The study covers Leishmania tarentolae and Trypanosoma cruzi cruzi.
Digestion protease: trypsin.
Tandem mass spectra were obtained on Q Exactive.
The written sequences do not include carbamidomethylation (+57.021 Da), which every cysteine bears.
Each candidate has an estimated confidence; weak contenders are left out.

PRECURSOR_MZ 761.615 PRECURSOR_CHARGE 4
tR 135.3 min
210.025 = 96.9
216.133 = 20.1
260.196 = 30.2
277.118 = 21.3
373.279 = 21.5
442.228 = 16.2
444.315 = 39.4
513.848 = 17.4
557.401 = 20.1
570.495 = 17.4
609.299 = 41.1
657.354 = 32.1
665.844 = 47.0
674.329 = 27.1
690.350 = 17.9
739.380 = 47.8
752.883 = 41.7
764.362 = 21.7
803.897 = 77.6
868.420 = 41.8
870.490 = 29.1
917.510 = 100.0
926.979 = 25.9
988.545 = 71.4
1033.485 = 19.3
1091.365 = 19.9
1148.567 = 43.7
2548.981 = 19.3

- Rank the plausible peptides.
  1. SKNVDIPHYYLFEECCADNMLALIK	0.99

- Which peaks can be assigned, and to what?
  b2	216.133
y2	260.196
FE internal	277.118
y3	373.279
NVDI internal	442.228
y4	444.315
y5	557.401
b10(2+)	609.299
b6	657.354
b11(2+)	665.844
PHYYL internal	674.329
b12(2+)	739.380
b13(2+)	803.897
b14(2+)	868.420
y8	917.510
y9	988.545
y10	1148.567

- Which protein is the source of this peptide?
  dihydrolipoyllysine-residue acetyltransferase (ECC02_005820, A0A7J6Y4U5, Trypanosoma cruzi), residues 256 to 280; number of other genes with the same peptide: 3.